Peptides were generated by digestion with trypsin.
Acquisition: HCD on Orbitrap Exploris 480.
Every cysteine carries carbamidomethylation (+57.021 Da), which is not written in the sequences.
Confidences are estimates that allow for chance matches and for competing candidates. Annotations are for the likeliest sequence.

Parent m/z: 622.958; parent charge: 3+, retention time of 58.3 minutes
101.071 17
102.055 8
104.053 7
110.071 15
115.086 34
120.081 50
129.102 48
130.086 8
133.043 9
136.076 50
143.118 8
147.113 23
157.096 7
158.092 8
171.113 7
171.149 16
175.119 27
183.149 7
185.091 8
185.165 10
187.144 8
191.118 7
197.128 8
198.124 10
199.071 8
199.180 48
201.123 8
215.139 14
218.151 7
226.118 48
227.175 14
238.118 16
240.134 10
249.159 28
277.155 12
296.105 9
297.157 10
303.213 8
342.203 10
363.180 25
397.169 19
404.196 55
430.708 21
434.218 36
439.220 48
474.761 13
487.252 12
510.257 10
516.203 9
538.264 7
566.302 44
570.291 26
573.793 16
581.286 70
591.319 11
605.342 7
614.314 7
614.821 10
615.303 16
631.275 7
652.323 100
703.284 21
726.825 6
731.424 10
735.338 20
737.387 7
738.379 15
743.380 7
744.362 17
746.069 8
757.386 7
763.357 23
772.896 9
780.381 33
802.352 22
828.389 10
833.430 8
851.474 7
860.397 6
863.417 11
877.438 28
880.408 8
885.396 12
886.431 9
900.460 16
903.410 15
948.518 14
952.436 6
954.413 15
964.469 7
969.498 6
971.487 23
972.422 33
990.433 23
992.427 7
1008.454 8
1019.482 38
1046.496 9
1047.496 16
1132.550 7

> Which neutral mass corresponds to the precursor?
1865.852 Da, i.e. (m/z − 1.00728) × 3.

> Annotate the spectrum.
y1+ at 175.119, y3+ at 363.180, y4+ at 434.218, y5+ at 581.286, y6+ at 652.323, y7+ at 780.381, y8+ at 877.438, y8++ at 439.220, y9+ at 964.469, b2+ at 277.155, b5+ at 703.284, b6+ at 802.352, b7+ at 903.410, b8+ at 990.433, y1-NH3+ at 158.092, y7-NH3+ at 763.357, y8-NH3++ at 430.708, y10-H2O+ at 1047.496, y11-H2O++ at 573.793, b7-H2O+ at 885.396, b8-H2O+ at 972.422, a2+ at 249.159, int(SP-CO) at 157.096, int(SP) at 185.091, int(PQ-CO) at 198.124, int(VT) at 201.123, int(PQ) at 226.118, int(PQA) at 297.157, imm Q at 101.071, imm E at 102.055, imm M at 104.053, imm H at 110.071, imm F at 120.081, imm C(cam) at 133.043, imm Y at 136.076

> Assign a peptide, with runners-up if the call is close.
1. LYCHEVTSPQAFAGMR (near certain)

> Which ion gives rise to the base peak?
m/z 652.323 corresponds to y6+, i.e. the last 6 residues (AFAGMR), charge 1+.

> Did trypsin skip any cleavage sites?
None.